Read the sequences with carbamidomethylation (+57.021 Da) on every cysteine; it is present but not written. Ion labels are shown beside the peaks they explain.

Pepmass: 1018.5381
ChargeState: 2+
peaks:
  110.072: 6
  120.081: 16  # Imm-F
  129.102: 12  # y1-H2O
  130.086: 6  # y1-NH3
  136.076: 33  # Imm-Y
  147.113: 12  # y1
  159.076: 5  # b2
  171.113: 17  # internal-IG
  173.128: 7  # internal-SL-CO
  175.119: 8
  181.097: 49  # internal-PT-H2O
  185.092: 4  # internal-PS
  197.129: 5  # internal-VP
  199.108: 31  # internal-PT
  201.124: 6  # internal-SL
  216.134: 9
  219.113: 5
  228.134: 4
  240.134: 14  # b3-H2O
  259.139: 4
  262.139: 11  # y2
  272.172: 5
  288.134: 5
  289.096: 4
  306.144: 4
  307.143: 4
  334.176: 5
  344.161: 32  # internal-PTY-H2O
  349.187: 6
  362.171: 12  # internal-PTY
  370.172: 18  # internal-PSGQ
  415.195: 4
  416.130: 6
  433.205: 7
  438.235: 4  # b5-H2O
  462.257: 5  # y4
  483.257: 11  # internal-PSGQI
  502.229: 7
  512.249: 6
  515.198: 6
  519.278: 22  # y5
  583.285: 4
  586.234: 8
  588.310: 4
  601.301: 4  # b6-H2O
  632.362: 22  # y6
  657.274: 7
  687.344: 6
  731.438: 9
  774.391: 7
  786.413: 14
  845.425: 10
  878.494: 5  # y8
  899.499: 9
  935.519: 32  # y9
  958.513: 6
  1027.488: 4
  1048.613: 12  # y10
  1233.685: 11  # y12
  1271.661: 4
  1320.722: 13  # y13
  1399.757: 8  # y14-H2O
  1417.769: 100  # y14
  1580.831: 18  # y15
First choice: ASVPTYPSGQIGFVIGSLDK (99%)
Precursor mass error: -0.5 ppm; Measured neutral mass: 2035.062 Da; Stretches of unproven order: A1-S2, V3-T5, G9-Q10, F13-V14, S17-L18

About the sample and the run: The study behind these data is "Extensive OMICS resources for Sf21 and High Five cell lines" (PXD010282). Organisms in this study: Spodoptera frugiperda and Trichoplusia ni. Sample conditions: strain: Sf21; material: cells; extract: tryptic peptides, high pH reversed-phase prefractionated; method: MaxQuant Andromeda peak list, HCD FTMS. The peptides come from proteins digested with trypsin. Where isotope peaks gave a fragment's charge, it was converted to its singly charged m/z.